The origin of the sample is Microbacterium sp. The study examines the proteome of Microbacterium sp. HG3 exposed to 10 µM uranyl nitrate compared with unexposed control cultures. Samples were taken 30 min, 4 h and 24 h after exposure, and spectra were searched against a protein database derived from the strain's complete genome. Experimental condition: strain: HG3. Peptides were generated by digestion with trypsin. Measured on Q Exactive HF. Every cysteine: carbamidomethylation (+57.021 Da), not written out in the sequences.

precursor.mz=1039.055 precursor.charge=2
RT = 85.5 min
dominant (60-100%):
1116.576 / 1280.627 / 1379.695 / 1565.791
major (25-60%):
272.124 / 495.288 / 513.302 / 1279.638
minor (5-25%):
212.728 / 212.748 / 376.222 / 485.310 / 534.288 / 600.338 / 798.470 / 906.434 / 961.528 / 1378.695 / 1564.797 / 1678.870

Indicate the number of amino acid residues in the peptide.
19 residues in total.

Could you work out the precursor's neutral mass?
Computed: 2076.095 Da. Method: (m/z − 1.00728) × 2.

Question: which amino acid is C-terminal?
K, lysine.

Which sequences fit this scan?
DGVKLSVVYPIWADSATQK
ID confidence: very strong, 99%

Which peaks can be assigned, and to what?
b3+ (272.12), y3+ (376.22), a5+ (485.31), b5-H2O+ (495.29), b5+ (513.30), y5+ (534.29), b6+ (600.34), b8+ (798.47), y8+ (906.43), b9+ (961.53), y10+ (1116.58), y11+ (1279.64), y12+ (1378.70), y14+ (1564.80)

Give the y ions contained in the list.
y3, y5, y8, y10, y11, y12 and y14.

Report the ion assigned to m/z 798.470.
m/z 798.470 corresponds to b8+, i.e. the first 8 residues (DGVKLSVV), charge 1+.